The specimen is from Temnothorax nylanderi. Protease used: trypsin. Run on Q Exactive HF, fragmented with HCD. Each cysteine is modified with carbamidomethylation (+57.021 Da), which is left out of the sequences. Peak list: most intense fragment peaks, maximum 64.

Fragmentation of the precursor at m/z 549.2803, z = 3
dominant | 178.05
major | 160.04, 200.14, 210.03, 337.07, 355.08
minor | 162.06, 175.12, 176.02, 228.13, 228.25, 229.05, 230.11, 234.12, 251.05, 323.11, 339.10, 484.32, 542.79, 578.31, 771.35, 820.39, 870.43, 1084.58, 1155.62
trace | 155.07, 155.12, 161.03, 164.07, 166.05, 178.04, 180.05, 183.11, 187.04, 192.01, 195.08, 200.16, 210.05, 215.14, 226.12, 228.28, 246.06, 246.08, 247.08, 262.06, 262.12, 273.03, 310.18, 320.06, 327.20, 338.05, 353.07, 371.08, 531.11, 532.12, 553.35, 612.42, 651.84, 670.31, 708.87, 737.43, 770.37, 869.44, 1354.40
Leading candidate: TQNFAGGDENKPIVR
Confidence: 90%
Precursor error: -1.8 ppm
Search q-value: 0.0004
Residues the ladder does not order: T1-Q2, G6-N10, P12-V14
Labelled peaks:
484.32 → y4+
542.79 → y10++
230.11 → b2+
578.31 → y11++
175.12 → y1+
1084.58 → y10+
1155.62 → y11+
651.84 → y12++
612.42 → y5+
708.87 → y13++